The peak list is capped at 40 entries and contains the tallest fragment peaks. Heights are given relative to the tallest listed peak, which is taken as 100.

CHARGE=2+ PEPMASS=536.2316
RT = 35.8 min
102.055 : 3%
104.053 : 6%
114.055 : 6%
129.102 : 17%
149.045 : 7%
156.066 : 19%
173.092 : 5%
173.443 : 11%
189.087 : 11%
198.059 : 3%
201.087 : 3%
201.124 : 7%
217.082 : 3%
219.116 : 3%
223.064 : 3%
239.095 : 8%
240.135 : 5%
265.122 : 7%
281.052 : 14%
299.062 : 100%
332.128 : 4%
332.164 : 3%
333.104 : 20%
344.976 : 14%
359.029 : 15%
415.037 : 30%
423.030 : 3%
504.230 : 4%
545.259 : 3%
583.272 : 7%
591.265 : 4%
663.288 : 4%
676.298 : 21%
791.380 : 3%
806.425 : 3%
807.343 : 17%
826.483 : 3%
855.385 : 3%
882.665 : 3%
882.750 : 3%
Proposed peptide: SEKEAMMM(ox)V
Probability: 99%
PTMs: oxidation on M8; Mass error: +3.7 ppm; Matched intensity: 23%; Cleavages seen: 4 of 8; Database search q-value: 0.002; Source protein: Lysine-specific demethylase 3B (KDM3B, Q7LBC6); Location: 1004-1012; Species: Homo sapiens
Peak annotations: [(102.06, "imm(E)"), (104.05, "imm(M)"), (189.09, "a2"), (201.12, "y2-CH4SO"), (217.08, "b2"), (265.12, "y2"), (332.16, "y3-CH4SO"), (504.23, "p-CH4SO^2"), (545.26, "b5"), (663.29, "y6-CH4SO"), (676.30, "b6"), (791.38, "y7-CH4SO"), (807.34, "b7"), (855.39, "y7")]

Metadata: Organism: Homo sapiens. A protease was not used on the sample before the peptides were measured. Measurements were performed with Orbitrap Fusion as the instrument.